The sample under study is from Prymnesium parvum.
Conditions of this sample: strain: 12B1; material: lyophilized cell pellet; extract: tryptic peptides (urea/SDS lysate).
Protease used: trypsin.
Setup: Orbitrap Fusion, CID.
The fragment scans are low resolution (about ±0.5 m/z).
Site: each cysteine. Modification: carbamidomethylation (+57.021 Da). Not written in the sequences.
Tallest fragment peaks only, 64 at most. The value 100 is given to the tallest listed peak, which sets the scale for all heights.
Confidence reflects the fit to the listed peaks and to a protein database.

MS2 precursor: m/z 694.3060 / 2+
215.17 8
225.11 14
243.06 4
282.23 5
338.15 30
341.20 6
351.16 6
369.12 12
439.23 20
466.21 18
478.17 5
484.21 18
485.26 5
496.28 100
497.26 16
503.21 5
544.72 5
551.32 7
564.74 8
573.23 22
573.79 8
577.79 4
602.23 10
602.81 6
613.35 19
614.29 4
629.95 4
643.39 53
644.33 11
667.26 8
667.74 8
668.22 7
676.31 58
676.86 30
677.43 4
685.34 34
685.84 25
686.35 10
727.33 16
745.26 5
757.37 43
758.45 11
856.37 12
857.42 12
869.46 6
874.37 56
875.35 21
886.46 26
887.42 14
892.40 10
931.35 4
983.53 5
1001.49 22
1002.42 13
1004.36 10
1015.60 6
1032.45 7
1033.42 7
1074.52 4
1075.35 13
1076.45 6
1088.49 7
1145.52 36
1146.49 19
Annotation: 338.15 y2+ +YR; 439.23 y3+ +T; 496.28 y4+ +G; 643.39 y5+ +F; 757.37 y6+ +N; 886.46 y7+ +E; 1001.49 y8+ +D; 1088.49 y9+ +S; 544.72 y9++; 1145.52 y10+ +G; 573.23 y10++; 629.95 y11++ +L; 243.06 b2+ +EL; 745.26 b7+; 892.40 b8+ +F; 478.17 y4-H2O+; 869.46 y7-NH3+; 983.53 y8-H2O+; 225.11 b2-H2O+; 282.23 b3-H2O+; 369.12 b4-H2O+; 484.21 b5-H2O+; 613.35 b6-H2O+; 727.33 b7-H2O+; 874.37 b8-H2O+; 931.35 b9-H2O+; 1032.45 b10-H2O+; 215.17 a2+; 685.34 parent-H2O++; 485.26 b5-H2O+ iso1; 497.26 y4+ iso1; 644.33 y5+ iso1; 758.45 y6+ iso1; 887.42 y7+ iso1; 1002.42 y8+ iso1; 1146.49 y10+ iso1
Peptide call: ELGSDENFGTYR [0.99]
Mods: none
Error: -5.6 ppm
Matched intensity: 68%
Protein: PSI-J (AB1Y20_001663, A0AB34K9B0)
Residues: 87-98
Species: Prymnesium parvum
Neutral mass: 1386.597 Da
Residues the ladder does not order: Y11-R12